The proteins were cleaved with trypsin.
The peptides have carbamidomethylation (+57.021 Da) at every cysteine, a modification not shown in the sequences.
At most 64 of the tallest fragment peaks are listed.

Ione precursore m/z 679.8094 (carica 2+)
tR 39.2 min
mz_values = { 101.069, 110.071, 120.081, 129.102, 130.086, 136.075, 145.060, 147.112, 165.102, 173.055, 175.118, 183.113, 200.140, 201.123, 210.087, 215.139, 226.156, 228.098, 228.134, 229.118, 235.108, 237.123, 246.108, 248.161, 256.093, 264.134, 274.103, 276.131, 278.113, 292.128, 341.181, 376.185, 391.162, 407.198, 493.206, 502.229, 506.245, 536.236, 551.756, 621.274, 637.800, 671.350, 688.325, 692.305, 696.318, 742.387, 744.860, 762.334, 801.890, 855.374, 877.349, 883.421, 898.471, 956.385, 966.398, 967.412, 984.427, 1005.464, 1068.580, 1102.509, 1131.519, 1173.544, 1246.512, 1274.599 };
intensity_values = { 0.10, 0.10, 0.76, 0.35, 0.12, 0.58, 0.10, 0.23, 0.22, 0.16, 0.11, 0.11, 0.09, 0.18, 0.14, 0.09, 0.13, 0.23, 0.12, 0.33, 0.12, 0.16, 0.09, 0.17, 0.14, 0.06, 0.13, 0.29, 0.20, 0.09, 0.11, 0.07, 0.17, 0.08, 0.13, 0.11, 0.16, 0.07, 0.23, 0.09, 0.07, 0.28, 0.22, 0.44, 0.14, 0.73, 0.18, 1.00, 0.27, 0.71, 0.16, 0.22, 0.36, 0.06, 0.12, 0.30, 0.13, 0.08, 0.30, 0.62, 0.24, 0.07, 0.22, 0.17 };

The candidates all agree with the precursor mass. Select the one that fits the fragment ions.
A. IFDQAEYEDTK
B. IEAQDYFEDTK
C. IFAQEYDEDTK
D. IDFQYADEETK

D (IDFQYADEETK).

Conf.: 99%
Labelled peaks: 147.112 -> y1, 248.161 -> y2, 506.245 -> y4, 621.274 -> y5, 692.305 -> y6, 855.374 -> y7, 229.118 -> b2, 376.185 -> b3, 129.102 -> y1-H2O, 130.086 -> y1-NH3, 966.398 -> y8-NH3, 201.123 -> a2, 391.162 -> int(DFQ), 120.081 -> Imm-F, 136.075 -> Imm-Y